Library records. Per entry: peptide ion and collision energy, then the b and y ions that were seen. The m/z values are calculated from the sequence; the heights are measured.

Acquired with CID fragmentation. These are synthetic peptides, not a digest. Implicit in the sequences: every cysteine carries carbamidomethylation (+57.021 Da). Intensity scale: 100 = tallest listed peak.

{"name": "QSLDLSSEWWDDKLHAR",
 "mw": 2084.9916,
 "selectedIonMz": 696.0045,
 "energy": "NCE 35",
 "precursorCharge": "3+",
 "masses": [246.156,248.653,312.701,370.214,383.215,427.728,496.299,520.767,613.807,624.394,678.328,721.844,739.421,765.360,821.902,854.448,879.416,935.958,956.447,979.474,1040.527],
 "heights": [1,1,10,8,6,27,6,6,19,10,23,32,4,100,58,5,30,32,1,5,2],
 "label": ["y2","y4²⁺","y5²⁺","y6²⁺","y3","y7²⁺","y4","y8²⁺","y9²⁺","y5","y10²⁺","y11²⁺","y6","y12²⁺","y13²⁺","y7","y14²⁺","y15²⁺","b16²⁺","y16²⁺","y8"]}

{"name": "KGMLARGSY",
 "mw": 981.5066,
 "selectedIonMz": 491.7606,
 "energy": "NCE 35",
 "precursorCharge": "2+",
 "masses": [182.081,186.124,269.113,317.164,329.197,357.708,401.224,430.248,482.236,501.285,553.273,657.386,666.357,797.397,801.440,854.419],
 "heights": [4,3,2,2,2,1,14,6,5,2,23,2,22,20,2,100],
 "label": ["y1","b2","y2","b3","b6²⁺","b7²⁺","b8²⁺","b4","y4","b5","y5","b6","y6","y7","b8","y8"]}

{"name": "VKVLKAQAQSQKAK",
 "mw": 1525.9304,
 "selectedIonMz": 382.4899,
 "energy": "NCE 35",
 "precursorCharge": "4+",
 "masses": [147.113,218.150,228.171,284.713,320.231,327.239,346.245,363.212,400.907,419.779,433.930,460.949,474.303,476.628,480.267,483.808,527.324,544.315,561.336,568.418,591.354,600.857,650.391],
 "heights": [1,1,4,2,3,2,3,4,13,1,100,6,2,41,6,2,2,16,4,2,2,14,2],
 "label": ["y1","y2","b2","b5²⁺","b6²⁺","b3","y3","y10³⁺","y11³⁺","b8²⁺","y12³⁺","b13³⁺","y4","y13³⁺","y9²⁺","b9²⁺","b10²⁺","y10²⁺","y5","b5","b11²⁺","y11²⁺","y12²⁺"]}

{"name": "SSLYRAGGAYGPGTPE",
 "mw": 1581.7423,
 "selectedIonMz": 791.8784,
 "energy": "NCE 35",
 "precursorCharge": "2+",
 "masses": [245.113,432.222,500.235,557.257,607.320,648.304,669.826,678.357,704.846,718.352,720.320,735.378,848.378,863.437,905.400,976.437,1026.500,1083.522,1132.538,1237.596,1338.644],
 "heights": [45,2,16,31,16,6,47,8,4,6,16,6,4,27,6,12,61,39,4,6,100],
 "label": ["y2","b9²⁺","y5","y6","b5","y13²⁺","b14²⁺","b6","y14²⁺","b15²⁺","y7","b7","y9","b9","y10","y11","b10","b11","y12","b13","b14"]}

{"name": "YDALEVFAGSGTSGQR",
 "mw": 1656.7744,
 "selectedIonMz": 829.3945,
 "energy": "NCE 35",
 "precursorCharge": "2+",
 "masses": [279.098,350.135,360.199,447.231,463.219,548.279,592.261,605.300,654.831,690.349,691.330,692.332,749.354,820.391,838.398,909.435,966.457,967.459,1053.489,1066.528,1110.510,1195.570,1211.558,1298.590,1308.654,1355.611,1483.670],
 "heights": [4,6,7,16,4,13,12,36,3,3,30,32,100,84,7,44,14,92,21,38,8,16,9,5,2,1,4],
 "label": ["b2","b3","y3","y4","b4","y5","b5","y6","y13²⁺","y14²⁺","b6","y7","y8","y9","b7","b8","b9","y10","b10","y11","b11","y12","b12","b13","y13","b14","b15"]}

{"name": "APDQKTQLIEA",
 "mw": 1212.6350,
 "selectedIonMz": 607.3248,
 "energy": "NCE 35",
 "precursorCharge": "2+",
 "masses": [219.098,284.124,332.182,385.196,412.183,441.738,445.266,465.766,498.280,523.280,540.278,562.801,571.806,573.324,641.325,674.372,769.384,802.467,882.468,930.525,995.552,1045.552],
 "heights": [10,4,8,1,9,10,7,1,48,4,19,65,45,4,5,14,13,9,33,9,100,9],
 "label": ["y2","b3","y3","b7²⁺","b4","b8²⁺","y4","y8²⁺","b9²⁺","y9²⁺","b5","b10²⁺","y10²⁺","y5","b6","y6","b7","y7","b8","y8","b9","y9"]}

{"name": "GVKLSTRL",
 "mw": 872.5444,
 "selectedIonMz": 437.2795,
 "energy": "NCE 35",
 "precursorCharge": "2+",
 "masses": [157.097,285.192,288.203,293.682,295.187,359.235,371.732,389.251,398.276,408.769,476.283,485.308,586.356,589.367,717.462],
 "heights": [2,6,2,2,3,100,11,8,30,6,78,4,4,95,13],
 "label": ["b2","b3","y2","b6²⁺","y5²⁺","y6²⁺","b7²⁺","y3","b4","y7²⁺","y4","b5","b6","y5","y6"]}

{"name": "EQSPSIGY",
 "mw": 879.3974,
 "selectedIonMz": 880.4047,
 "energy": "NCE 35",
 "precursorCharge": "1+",
 "masses": [345.140,352.187,439.219,442.193,529.225,536.271,642.309,699.331,751.362],
 "heights": [4,3,1,3,5,100,73,38,3],
 "label": ["b3","y3","y4","b4","b5","y5","b6","b7","y7"]}

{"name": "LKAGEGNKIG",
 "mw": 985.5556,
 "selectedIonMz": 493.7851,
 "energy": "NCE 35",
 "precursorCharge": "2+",
 "masses": [189.123,242.186,313.223,317.218,370.245,399.727,431.261,437.243,456.269,488.283,499.287,556.309,617.325,670.352,674.347,745.384,798.447],
 "heights": [6,22,6,2,1,7,1,19,100,3,2,1,3,12,16,78,22],
 "label": ["y2","b2","b3","y3","b4","b8²⁺","y4","y9²⁺","b9²⁺","y5","b5","b6","y6","b7","y7","y8","b8"]}